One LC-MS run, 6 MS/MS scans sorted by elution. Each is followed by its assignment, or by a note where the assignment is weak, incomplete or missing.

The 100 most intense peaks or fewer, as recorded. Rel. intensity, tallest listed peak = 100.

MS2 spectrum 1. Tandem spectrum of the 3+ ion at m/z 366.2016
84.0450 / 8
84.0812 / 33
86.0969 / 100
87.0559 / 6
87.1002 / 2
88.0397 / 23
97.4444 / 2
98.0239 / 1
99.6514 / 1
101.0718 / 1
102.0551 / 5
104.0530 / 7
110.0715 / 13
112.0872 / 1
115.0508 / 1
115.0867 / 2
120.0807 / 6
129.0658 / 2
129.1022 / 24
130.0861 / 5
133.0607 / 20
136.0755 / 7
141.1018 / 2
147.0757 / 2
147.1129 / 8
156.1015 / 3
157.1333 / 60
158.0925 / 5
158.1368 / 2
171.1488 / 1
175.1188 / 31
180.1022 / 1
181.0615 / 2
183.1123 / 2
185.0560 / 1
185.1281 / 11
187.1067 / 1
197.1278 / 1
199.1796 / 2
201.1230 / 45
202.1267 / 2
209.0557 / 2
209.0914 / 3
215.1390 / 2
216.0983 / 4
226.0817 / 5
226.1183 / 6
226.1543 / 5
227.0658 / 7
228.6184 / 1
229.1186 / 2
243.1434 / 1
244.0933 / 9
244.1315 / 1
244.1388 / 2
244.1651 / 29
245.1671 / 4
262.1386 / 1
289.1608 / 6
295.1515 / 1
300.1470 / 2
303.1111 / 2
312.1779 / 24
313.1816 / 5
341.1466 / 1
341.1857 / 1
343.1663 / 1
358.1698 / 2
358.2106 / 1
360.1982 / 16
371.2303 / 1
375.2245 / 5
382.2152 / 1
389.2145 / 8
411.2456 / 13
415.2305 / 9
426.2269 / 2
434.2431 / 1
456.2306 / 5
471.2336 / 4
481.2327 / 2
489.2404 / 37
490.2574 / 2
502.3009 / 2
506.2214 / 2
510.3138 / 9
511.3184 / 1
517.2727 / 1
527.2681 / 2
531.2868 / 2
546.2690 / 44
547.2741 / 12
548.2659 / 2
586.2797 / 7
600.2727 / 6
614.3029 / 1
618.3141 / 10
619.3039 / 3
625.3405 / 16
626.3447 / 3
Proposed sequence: DINKDVVHR isolated at M+1, near certain, 99%
Chemical formula: C46H78N16O15; Neutral mass: 1095.583 Da (M+1 peak)
Fragment matches: 175.12 y1 +R, 312.18 y2 +H, 411.25 y3 +V, 510.31 y4 +V, 625.34 y5 +D, 434.24 y7(2+) +NK, 229.12 b2 +DI, 586.28 b5 +NKD, 158.09 y1-NH3, 295.15 y2-NH3, 88.04 a1, 201.12 a2, 358.17 int(NKD), 84.08 immonium K-NH3, 86.10 immonium L/I, 87.06 immonium N, 110.07 immonium H, 112.09 immonium R-NH3, 87.10 immonium L/I+i, 202.13 a2+i, 313.18 y2+i, 511.32 y4+i, 626.34 y5+i

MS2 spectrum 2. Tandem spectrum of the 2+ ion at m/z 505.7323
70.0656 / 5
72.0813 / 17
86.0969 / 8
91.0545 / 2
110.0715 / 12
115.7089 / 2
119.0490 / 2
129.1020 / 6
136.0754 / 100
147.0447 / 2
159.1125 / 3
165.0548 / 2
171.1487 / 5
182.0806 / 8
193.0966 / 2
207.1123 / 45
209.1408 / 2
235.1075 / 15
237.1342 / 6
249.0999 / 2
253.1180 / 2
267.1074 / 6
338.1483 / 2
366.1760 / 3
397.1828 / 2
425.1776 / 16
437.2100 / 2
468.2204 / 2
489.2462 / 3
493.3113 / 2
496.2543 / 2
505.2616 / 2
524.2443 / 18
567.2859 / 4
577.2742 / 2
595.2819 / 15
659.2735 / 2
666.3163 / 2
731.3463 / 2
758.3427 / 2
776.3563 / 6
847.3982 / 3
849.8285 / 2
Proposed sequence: YASAEHVAY, very likely, 85%
Chemical formula: C46H63N11O15; Neutral mass: 1009.450 Da
Fragment matches: 182.08 y1 +Y, 253.12 y2 +A, 489.25 y4 +HV, 776.36 y7 +SAE, 847.40 y8 +A, 235.11 b2 +YA, 659.27 b6, 758.34 b7 +V, 207.11 a2, 209.14 int(HV-CO), 237.13 int(HV), 249.10 int(EH-H2O), 267.11 int(EH), 338.15 int(AEH), 366.18 int(EHV), 425.18 int(SAEH), 72.08 immonium V, 110.07 immonium H, 136.08 immonium Y

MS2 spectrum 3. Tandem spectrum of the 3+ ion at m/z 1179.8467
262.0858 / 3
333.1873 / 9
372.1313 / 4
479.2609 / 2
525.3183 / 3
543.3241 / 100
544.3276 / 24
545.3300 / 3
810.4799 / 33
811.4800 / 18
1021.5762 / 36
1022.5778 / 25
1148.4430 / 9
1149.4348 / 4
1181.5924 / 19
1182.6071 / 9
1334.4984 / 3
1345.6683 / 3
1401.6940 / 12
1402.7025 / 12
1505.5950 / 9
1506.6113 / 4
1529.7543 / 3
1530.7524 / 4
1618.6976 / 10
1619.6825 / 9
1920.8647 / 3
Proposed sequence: TC(+57.02)QEN(+0.98)GRWDGQTAIC(+57.02)DDGAGYC(+57.02)PNPGIPIGTR, very likely, 85%
Chemical formula: C145H221N45O53S3; Neutral mass: 3536.518 Da
Fragment matches: 333.19 y3 +GTR, 543.32 y5 +PI, 810.48 y8 +PGI, 1021.58 y10 +PN, 1181.59 y11 +C(+57.02), 1401.69 y13 +GY, 1529.75 y15 +GA, 262.09 b2 +TC(+57.02), 1148.44 b9, 1505.60 b13, 1618.70 b14 +I, 525.32 y5-H2O, 372.13 b3-H2O, 479.26 int(PNPGI), 544.33 y5+i, 545.33 y5+2i, 811.48 y8+i, 1022.58 y10+i, 1402.70 y13+i, 1506.61 b13+i, 1530.75 y15+i

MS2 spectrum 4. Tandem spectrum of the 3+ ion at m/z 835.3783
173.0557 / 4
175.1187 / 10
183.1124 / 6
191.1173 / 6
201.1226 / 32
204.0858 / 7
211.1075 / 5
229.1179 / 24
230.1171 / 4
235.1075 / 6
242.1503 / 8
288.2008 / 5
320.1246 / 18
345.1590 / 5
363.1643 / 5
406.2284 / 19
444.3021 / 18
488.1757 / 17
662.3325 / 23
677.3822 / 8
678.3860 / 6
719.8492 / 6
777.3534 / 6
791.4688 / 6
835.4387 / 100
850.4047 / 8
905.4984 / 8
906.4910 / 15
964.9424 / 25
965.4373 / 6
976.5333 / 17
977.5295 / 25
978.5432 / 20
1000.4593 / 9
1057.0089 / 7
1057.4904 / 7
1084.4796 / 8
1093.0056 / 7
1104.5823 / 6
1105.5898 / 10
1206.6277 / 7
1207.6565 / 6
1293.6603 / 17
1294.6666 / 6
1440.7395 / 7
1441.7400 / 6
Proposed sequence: GDFANANNFDN(+0.98)TYGQVSEDLRR, likely, 80%
Neutral mass: 2503.113 Da
Fragment matches: 175.12 y1 +R, 444.30 y3 +LR, 662.33 y11(2+), 719.85 y12(2+) +N(+0.98), 777.35 y13(2+) +D, 964.94 y16(2+) +NNF, 1000.46 y17(2+) +A, 1057.49 y18(2+) +N, 1093.01 y19(2+) +A, 173.06 b2 +GD, 320.12 b3 +F, 1084.48 y19-NH3(2+), 488.18 b5-NH3, 965.44 y16(2+)+i

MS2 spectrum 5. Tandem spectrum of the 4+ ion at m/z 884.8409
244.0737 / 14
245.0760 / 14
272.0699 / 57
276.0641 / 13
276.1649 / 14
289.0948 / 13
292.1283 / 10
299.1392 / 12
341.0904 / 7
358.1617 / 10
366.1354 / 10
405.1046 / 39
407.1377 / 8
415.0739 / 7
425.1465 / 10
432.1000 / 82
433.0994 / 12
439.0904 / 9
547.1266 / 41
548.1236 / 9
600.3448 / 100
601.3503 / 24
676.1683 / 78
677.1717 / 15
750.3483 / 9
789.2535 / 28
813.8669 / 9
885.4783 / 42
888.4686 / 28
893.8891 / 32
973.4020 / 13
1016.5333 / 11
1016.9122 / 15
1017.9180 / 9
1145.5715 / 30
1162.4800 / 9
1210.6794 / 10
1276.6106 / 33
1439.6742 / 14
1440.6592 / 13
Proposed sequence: C(+57.02)Q(-17.03)C(+57.02)DELC(+57.02)TYYQSC(+57.02)C(+57.02)ADYMEQC(+57.02)KPQVTR, likely, 75%
Neutral mass: 3535.334 Da
Fragment matches: 276.16 y2 +TR, 600.34 y5 +PQV, 888.47 y7 +C(+57.02)K, 1016.53 y8 +Q, 1145.57 y9 +E, 1276.61 y10 +M, 1439.67 y11 +Y, 973.40 y15(2+), 1016.91 y16(2+) +S, 1162.48 y18(2+) +YQ, 272.07 b2 +C(+57.02)Q(-17.03), 432.10 b3 +C(+57.02), 547.13 b4 +D, 676.17 b5 +E, 789.25 b6 +L, 415.07 b3-NH3, 244.07 a2, 245.08 int(DE), 276.06 int(C(+57.02)D), 289.09 int(QC(+57.02)), 292.13 int(YQ), 358.16 int(DEL), 405.10 int(C(+57.02)DE), 407.14 int(C(+57.02)TY-H2O), 425.15 int(C(+57.02)TY), 433.10 b3+i, 601.35 y5+i, 677.17 b5+i

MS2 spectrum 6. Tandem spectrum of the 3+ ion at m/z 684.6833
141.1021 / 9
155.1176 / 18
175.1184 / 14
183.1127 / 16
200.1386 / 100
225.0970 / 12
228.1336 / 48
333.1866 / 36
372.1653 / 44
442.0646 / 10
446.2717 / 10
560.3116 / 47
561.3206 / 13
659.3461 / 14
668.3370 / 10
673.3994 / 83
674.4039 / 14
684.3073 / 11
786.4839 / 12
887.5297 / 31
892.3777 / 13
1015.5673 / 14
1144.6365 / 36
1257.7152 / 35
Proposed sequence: NLEN(+0.98)GEHLEQTILNITGR, very likely, 90%
Chemical formula: C86H142N26O32; Neutral mass: 2051.028 Da
Fragment matches: 175.12 y1 +R, 333.19 y3 +TG, 446.27 y4 +I, 560.31 y5 +N, 673.40 y6 +L, 786.48 y7 +I, 887.53 y8 +T, 1144.64 y10 +EQ, 1257.72 y11 +L, 228.13 b2 +NL, 200.14 a2, 674.40 y6+i

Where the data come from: Digestion: trypsin. Measurements were performed with Q Exactive Plus as the instrument.